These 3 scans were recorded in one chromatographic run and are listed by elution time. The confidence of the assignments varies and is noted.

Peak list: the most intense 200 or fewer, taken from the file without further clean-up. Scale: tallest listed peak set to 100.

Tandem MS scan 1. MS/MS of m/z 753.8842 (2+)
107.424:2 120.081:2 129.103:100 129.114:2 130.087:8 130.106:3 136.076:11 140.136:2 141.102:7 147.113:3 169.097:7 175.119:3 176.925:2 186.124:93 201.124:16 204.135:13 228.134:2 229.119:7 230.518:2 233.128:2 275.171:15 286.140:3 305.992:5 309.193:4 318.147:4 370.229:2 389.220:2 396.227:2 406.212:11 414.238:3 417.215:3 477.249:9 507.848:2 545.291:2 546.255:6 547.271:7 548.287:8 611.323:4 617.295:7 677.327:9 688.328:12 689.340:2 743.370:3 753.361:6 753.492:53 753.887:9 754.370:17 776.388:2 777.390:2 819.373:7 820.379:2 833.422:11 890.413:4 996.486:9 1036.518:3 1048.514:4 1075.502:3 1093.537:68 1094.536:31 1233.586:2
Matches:
1. DLGKPYGVEAAMAK(+57.02) [0.65]
2. DLGKPYGVEAAM(+57.02)AK [0.05]
These differ only in where the modification sits.
Ion assignments, assuming the first: y1-H2O+ at 186.124, y10+ at 1093.537, y10+ isotope at 1094.536, a2+ at 201.124, y2+ at 275.171, y1+ at 204.135, y3+ at 406.212, y8+ at 833.422, immonium Y at 136.076, prec++ at 753.887, y6+ at 677.327, y9+ at 996.486, y4+ at 477.249, y5+ at 548.287, y10++ at 547.271, PYGVEA internal at 617.295, b2+ at 229.119, PYGVE internal at 546.255, PYG internal at 318.147, y11++ at 611.323, b3+ at 286.140, y8++ at 417.215, b4+ at 414.238, y7+ at 776.388, y7+ isotope at 777.390, b4-H2O+ at 396.227, KPY internal at 389.220

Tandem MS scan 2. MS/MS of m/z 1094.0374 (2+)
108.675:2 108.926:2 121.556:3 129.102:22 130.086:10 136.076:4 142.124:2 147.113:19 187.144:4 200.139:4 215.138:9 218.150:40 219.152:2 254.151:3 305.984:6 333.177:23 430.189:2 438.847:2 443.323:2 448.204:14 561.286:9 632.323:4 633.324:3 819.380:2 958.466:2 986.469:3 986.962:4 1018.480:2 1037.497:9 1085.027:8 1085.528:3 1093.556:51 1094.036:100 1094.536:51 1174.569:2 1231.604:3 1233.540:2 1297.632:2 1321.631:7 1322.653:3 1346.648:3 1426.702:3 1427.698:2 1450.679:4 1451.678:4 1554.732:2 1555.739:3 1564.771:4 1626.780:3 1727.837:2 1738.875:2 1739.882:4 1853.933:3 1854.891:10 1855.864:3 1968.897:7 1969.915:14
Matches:
1. ITGSTYIEFREEQALDDAK with an M+1 precursor [0.99]
Monoisotopic mass: 2185.0539 Da; Intensity explained: 47%; From protein: Carbon monoxide dehydrogenase (cooS1, Q189R4)
Ion assignments: y2+ at 218.150, y3+ at 333.177, y1-H2O+ at 129.102, y1+ at 147.113, y4+ at 448.204, b17+ isotope at 1969.915, y1-NH3+ at 130.086, y5+ at 561.286, b2+ at 215.138, prec-NH3++ at 1085.027, y11+ at 1321.631, b17+ at 1968.897, y6+ at 632.323, y12+ isotope at 1451.678, y12+ at 1450.679, y2-H2O+ at 200.139, immonium Y at 136.076, a2+ at 187.144, b15+ isotope at 1739.882, b13+ isotope at 1555.739, b3-H2O+ at 254.151, y17++ at 986.469, b12+ at 1426.702, prec-NH3++ isotope at 1085.528, y6+ isotope at 633.324, b15+ at 1738.875, b11+ at 1297.632, y9+ at 1018.480, y10+ at 1174.569, y2+ isotope at 219.152, b13+ at 1554.732, b12+ isotope at 1427.698, y4-H2O+ at 430.189

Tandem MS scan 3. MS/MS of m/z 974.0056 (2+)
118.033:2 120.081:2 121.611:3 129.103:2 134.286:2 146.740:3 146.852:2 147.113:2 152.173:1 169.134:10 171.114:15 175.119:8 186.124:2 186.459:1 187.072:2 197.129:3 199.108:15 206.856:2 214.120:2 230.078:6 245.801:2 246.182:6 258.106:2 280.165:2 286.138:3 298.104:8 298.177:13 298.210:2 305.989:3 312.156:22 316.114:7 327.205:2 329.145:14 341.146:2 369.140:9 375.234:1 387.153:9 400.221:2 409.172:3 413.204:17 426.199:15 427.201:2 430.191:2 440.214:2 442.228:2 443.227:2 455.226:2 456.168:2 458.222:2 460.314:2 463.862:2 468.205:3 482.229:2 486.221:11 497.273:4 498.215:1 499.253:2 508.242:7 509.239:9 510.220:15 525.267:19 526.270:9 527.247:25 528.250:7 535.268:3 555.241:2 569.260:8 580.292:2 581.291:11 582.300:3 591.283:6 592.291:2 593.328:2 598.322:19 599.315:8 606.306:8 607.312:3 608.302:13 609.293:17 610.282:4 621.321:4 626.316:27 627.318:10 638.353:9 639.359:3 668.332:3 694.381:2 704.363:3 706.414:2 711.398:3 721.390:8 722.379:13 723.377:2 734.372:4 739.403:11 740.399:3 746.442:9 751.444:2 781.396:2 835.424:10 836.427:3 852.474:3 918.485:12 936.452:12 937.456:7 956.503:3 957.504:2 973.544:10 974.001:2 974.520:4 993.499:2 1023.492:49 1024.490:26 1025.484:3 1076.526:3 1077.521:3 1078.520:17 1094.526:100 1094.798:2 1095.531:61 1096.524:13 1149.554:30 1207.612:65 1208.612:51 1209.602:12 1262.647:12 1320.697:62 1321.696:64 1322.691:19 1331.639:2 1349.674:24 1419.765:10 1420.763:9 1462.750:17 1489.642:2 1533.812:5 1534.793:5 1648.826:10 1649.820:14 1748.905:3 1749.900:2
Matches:
1. TPVDNVLIASTTQAC(+57.02)SLR with an M+1 precursor [0.99]
Monoisotopic mass: 1944.9939 Da; Intensity explained: 70%; From protein: ABC-type transport system, iron-family extracellular solute-binding protein (CD630_29990, Q184J0)
Ion assignments: y10+ at 1094.526, y11+ at 1207.612, y12+ isotope at 1321.696, y12+ at 1320.697, y10+ isotope at 1095.531, y11+ isotope at 1208.612, y9+ at 1023.492, b6+ at 626.316, y9+ isotope at 1024.490, b5+ at 527.247, PVD internal at 312.156, a6+ at 598.322, y12+ 2nd isotope at 1322.691, PVDNV internal at 525.267, b6-NH3+ at 609.293, b4+ at 413.204, b5-NH3+ at 510.220, b2+ at 199.108, PVDN internal at 426.199, a2+ at 171.114, VDN internal at 329.145, y15+ isotope at 1649.820, b3+ at 298.177, b6-H2O+ at 608.302, b7-NH3+ at 722.379, y8+ at 936.452, b7+ at 739.403, b6+ isotope at 627.318, y15+ at 1648.826, PV-CO internal at 169.134, y13+ at 1419.765, PVDNVL internal at 638.353, y13+ isotope at 1420.763, PVDNV internal isotope at 526.270, b5-H2O+ at 509.239, y1+ at 175.119, b7-H2O+ at 721.390, y5+ at 606.306, y8+ isotope at 937.456, b5+ isotope at 528.250, DN internal at 230.078, y14+ at 1533.812, PV internal at 197.129, PVDNVL internal isotope at 639.359, y5+ isotope at 607.312, y4+ at 535.268, y10-H2O+ isotope at 1077.521, y10-H2O+ at 1076.526, NV internal at 214.120, DNVL internal at 442.228, NV-CO internal at 186.124, b3-H2O+ at 280.165, b7-NH3+ isotope at 723.377, PVDN internal isotope at 427.201, a5+ at 499.253, NVL internal at 327.205, y3+ at 375.234

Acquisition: Sample origin: Clostridioides difficile 630. Sample conditions: strain: 630; material: spores; extract: total spore proteins, urea 8 M. Proteins were cut into peptides with trypsin. MS2 spectra: HCD, acquired on Q Exactive HF.